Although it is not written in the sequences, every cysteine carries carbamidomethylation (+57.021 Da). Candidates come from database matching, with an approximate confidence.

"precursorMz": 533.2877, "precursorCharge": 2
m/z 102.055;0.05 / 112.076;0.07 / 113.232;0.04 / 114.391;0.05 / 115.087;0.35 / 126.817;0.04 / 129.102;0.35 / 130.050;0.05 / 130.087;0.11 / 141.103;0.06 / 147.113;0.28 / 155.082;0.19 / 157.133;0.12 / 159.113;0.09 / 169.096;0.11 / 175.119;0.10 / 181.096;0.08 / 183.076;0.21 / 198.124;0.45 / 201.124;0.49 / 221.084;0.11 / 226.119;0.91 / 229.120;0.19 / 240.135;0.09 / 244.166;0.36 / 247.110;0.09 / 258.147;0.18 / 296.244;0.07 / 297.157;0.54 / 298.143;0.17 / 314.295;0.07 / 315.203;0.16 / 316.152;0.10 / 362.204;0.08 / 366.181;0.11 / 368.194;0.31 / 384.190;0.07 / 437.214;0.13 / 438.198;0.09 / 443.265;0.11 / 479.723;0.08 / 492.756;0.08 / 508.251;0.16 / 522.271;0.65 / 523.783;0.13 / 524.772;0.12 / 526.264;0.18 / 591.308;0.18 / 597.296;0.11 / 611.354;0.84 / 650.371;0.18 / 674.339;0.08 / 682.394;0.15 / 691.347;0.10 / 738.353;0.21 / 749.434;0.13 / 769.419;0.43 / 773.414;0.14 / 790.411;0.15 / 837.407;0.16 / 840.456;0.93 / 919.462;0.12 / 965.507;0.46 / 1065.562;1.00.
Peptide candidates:
* (+26.02)-AQASAPAQAPK [0.85]
* something unlisted [0.15]
Modified residues: an acetaldehyde adduct on the N-terminus | Precursor mass error: -0.6 ppm | Cleavages seen: 8 of 10 | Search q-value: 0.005 | Precursor neutral mass: 1064.561 Da | Order not fixed by the main ion series: A1-Q2, P6-A7
Labelled peaks: y1-H2O+ 129.102, y1-NH3+ 130.087, internal AP-CO 141.103, y1+ 147.113, internal AP 169.096, a2+ 198.124, b2+ 226.119, internal APA 240.135, y2+ 244.166, b3+ 297.157, y3+ 315.203, b4-H2O+ 366.181, internal APAQ 368.194, b4+ 384.190, b5-H2O+ 437.214, b5-NH3+ 438.198, y4+ 443.265, parent-NH3++ 524.772, y6+ 611.354, y7+ 682.394, y8+ 769.419, y9+ 840.456, b10+ 919.462

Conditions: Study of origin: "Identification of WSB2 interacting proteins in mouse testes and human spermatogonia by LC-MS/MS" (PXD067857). The study covers Homo sapiens and Mus musculus. Conditions of this sample: material: testis lysate; treatment: control IgG pull-down. Proteolysis was carried out with trypsin. Instrument = Orbitrap Fusion Lumos. Note that fragments of known charge are reported as if singly charged.